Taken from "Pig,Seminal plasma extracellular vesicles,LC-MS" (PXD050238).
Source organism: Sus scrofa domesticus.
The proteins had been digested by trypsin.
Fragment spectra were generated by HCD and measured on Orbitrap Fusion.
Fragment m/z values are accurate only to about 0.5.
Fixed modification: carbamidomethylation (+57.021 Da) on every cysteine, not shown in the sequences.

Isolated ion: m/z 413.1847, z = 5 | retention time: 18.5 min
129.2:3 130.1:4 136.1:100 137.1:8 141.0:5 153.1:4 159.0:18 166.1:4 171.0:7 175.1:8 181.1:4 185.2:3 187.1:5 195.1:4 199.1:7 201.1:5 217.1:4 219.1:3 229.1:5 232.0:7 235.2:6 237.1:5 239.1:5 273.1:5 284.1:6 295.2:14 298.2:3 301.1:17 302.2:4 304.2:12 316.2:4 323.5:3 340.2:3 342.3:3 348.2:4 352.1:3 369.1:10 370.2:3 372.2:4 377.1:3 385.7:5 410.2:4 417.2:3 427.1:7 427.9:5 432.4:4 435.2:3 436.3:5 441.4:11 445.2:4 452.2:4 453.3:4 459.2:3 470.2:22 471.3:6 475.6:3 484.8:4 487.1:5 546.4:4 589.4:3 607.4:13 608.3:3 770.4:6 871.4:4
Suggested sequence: DAYHPMSEYPTYHTHGR [confident, 99%]
PTMs: none; Chemical formula: C91H124N26O28S; Intensity explained: 49%; Cleavages seen: 10 of 16; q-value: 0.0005; Protein match: Mucin 1 (Muc1, A0A8B6PI35); Location: 103-119; Species: Sus scrofa; Measured neutral mass: 2060.887 Da; Order not fixed by the main ion series: D1-A2, Y3-H4, P5-Y9
Ions assigned: imm. Y (136.1) | a2 (159.0) | y1 (175.1) | b2 (187.1) | y2 (232.0) | y5 2+ (304.2) | y3 (369.1) | y3 isotope (370.2) | y4 (470.2) | y4 isotope (471.3) | y8 2+ (484.8) | b4 (487.1) | y5 (607.4) | y5 isotope (608.3) | y6 (770.4) | y7 (871.4)